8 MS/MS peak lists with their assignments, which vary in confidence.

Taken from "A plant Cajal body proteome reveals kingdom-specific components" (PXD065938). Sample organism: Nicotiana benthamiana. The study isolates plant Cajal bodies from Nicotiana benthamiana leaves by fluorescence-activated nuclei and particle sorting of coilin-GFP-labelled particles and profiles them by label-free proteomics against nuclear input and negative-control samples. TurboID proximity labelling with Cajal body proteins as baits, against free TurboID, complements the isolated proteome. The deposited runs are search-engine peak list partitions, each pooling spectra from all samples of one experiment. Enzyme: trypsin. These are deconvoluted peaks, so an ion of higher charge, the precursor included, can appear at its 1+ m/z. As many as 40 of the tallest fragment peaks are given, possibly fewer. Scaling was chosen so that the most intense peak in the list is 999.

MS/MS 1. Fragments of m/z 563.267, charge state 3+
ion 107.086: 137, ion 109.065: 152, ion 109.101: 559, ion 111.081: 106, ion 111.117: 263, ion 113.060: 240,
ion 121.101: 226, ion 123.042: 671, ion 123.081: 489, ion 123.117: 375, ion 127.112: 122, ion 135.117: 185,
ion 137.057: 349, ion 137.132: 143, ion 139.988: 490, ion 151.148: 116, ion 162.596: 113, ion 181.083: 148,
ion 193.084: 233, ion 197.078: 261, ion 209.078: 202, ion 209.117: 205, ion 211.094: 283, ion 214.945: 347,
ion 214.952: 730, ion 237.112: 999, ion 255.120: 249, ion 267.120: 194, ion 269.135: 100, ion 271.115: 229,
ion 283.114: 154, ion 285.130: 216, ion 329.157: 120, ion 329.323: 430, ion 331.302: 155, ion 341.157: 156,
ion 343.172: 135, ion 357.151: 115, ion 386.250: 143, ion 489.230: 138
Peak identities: -
Peptide call: no reliable match
Measured neutral mass: 1686.779 Da

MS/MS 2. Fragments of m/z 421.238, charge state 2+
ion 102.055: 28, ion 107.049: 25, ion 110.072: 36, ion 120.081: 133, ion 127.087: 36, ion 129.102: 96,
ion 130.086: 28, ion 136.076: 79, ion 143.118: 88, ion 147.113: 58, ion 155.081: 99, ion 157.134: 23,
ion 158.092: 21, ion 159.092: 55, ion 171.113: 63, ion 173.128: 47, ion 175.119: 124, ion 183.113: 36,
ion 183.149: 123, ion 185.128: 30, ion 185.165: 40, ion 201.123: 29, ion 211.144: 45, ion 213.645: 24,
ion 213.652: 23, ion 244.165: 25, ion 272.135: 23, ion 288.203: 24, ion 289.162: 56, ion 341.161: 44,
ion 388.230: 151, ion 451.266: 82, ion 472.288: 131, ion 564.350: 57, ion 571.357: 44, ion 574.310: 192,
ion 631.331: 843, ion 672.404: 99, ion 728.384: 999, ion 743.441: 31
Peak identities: 175.12 [y1 +R], 289.16 [y2 +N], 388.23 [y3 +V], 574.31 [y4 +W], 631.33 [y5 +G], 728.38 [y6 +P], 211.14 [b2 +LP], 158.09 [y1-NH3], 272.14 [y2-NH3], 183.15 [a2], 127.09 [internal PG-CO], 155.08 [internal PG], 341.16 [internal PGW], 159.09 [imm W]
Peptide call: LPGWVNR - 50%; else IPGWVNR - 50%
Leucine and isoleucine cannot be told apart here.
Measured neutral mass: 840.461 Da

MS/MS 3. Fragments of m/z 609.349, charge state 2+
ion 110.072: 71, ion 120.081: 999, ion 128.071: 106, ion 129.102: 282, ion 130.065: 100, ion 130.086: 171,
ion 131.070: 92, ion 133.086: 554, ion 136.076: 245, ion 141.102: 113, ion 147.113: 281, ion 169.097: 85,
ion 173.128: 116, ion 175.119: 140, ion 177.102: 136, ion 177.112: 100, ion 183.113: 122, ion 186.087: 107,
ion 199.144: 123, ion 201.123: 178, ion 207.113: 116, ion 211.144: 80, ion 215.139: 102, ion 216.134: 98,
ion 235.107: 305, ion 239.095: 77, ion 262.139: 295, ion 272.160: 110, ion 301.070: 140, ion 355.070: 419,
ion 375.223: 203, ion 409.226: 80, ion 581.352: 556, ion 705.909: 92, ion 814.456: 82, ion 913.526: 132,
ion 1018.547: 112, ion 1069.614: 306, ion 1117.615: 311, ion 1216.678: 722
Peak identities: -
Peptide call: unassigned
Measured neutral mass: 1216.683 Da

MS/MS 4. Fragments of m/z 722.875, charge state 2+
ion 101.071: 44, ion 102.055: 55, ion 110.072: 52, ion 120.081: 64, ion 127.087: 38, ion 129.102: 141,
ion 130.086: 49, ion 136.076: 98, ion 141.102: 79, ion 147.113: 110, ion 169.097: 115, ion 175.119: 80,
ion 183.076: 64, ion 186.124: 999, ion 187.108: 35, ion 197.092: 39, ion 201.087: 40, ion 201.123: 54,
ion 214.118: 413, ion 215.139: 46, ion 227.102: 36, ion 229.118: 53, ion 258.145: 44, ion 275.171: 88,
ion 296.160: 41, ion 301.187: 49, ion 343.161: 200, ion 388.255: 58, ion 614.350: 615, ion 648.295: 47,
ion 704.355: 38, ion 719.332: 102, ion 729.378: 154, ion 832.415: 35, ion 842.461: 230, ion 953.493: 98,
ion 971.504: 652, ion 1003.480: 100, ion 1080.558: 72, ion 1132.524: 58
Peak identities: -
Peptide call: unidentified
Measured neutral mass: 1443.735 Da

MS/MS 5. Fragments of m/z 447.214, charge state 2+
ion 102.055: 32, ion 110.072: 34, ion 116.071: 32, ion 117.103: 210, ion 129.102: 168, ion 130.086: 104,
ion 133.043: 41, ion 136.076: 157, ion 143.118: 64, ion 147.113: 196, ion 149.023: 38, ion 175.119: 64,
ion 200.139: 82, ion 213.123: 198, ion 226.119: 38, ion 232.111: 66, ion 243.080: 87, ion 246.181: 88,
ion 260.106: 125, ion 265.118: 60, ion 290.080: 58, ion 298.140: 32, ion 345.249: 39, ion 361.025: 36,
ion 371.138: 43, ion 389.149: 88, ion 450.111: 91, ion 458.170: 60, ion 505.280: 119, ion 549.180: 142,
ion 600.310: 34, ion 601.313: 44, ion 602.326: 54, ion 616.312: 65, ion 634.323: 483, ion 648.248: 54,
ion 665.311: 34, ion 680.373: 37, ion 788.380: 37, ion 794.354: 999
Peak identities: 147.11 [y1 +K], 246.18 [y2 +V], 345.25 [y3 +V], 505.28 [y4 +C(cam)], 634.32 [y5 +E], 794.35 [y6 +C(cam)], 260.11 [b2 +VC(cam)], 389.15 [b3 +E], 549.18 [b4 +C(cam)], 648.25 [b5 +V], 129.10 [y1-H2O], 130.09 [y1-NH3], 616.31 [y5-H2O], 371.14 [b3-H2O], 232.11 [a2], 290.08 [internal C(cam)E], 450.11 [internal C(cam)EC(cam)], 102.06 [imm E], 133.04 [imm C(cam)]
Peptide call: VC(cam)EC(cam)VVK - 98%
Chemical formula: C36H64N10O12S2
Calculated mass: 892.4147 Da
Matched intensity: 68%
Backbone bonds with an ion: 6 of 6
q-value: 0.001
Measured neutral mass: 892.413 Da

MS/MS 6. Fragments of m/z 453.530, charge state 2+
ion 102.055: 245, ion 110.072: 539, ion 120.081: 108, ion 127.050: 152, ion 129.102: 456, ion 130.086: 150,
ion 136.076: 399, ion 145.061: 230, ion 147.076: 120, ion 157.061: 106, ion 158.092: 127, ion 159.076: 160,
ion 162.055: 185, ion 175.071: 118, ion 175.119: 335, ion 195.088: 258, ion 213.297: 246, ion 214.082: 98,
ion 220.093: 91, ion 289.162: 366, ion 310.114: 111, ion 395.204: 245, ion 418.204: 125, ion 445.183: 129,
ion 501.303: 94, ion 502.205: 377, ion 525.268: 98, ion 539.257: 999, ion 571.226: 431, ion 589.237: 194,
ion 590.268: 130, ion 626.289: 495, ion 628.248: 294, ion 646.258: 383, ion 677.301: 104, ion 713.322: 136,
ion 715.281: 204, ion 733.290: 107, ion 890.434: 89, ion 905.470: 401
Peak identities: -
Peptide call: unidentified
Measured neutral mass: 905.045 Da

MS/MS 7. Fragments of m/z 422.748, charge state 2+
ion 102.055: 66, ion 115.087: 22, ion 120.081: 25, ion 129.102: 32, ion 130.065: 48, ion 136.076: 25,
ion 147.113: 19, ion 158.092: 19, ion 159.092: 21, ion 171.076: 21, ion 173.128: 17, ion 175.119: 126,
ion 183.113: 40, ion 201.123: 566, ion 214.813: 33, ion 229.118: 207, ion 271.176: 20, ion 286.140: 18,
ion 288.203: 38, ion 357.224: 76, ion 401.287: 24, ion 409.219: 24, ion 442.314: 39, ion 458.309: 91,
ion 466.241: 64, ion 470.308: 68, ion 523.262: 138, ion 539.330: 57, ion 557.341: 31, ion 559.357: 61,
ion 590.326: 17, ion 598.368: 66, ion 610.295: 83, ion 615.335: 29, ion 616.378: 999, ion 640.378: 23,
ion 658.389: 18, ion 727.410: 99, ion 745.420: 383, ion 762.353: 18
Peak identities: 175.12 [y1 +R], 288.20 [y2 +L], 401.29 [y3 +L], 458.31 [y4 +G], 559.36 [y5 +T], 616.38 [y6 +G], 745.42 [y7 +E], 229.12 [b2 +VE], 286.14 [b3 +G], 158.09 [y1-NH3], 271.18 [y2-NH3], 598.37 [y6-H2O], 727.41 [y7-H2O], 201.12 [a2], 102.06 [imm E]
Peptide call: VEGTGLLR - 99%
Chemical formula: C36H65N11O12
Calculated mass: 843.4814 Da
Matched intensity: 74%
Backbone bonds with an ion: 7 of 7
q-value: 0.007
Measured neutral mass: 843.481 Da

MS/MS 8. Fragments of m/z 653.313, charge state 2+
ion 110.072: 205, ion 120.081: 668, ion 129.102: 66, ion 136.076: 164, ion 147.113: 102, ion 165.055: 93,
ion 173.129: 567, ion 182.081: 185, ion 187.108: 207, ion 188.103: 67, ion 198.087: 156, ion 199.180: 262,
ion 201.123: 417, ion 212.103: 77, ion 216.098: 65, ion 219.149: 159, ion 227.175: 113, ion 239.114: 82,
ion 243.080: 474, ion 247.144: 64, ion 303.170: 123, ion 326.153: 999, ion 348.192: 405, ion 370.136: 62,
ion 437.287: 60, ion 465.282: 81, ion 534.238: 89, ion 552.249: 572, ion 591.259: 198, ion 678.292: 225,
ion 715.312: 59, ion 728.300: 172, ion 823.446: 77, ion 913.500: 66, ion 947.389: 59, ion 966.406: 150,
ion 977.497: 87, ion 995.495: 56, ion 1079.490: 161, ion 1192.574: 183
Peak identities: -
Peptide call: unidentified
Measured neutral mass: 1304.611 Da